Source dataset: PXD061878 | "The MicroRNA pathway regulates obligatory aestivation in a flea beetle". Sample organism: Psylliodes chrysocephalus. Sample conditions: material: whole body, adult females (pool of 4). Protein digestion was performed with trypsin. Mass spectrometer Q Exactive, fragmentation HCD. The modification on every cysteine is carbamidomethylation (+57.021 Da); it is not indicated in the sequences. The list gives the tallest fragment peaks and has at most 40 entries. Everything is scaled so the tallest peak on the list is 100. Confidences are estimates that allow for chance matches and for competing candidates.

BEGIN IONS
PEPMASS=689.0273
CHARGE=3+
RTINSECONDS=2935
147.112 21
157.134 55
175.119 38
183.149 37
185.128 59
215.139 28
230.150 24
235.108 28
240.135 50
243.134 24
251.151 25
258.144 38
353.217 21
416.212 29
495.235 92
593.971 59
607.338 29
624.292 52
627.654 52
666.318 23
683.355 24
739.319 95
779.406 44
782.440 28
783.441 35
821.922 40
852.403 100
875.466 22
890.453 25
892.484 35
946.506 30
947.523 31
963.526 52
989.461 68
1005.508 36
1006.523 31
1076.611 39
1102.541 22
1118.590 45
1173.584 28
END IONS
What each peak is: a2 (157.134); y1 (175.119); b2 (185.128); int LT (215.139); int IH (251.151); y8^2+ (495.235); y15^3+ (593.971); b11^2+ (607.338); y5 (624.292); y16^3+ (627.654); b6 (666.318); precursor-NH3^3+ (683.355); y6 (739.319); b7 (779.406); y14^2+ (821.922); y7 (852.403); b8-NH3 (875.466); y15^2+ (890.453); b8 (892.484); b9-NH3 (946.506); b9 (963.526); y8 (989.461); b10 (1076.611); y9 (1102.541); y10 (1173.584)
Proposed sequence: ALTHDQIIAIHIDNGFMR (0.99)
Monoisotopic mass: 2064.0575 Da | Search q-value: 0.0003 | Neutral mass: 2064.060 Da | Order not shown by the fragments: A1-L2, D5-Q6, N14-M17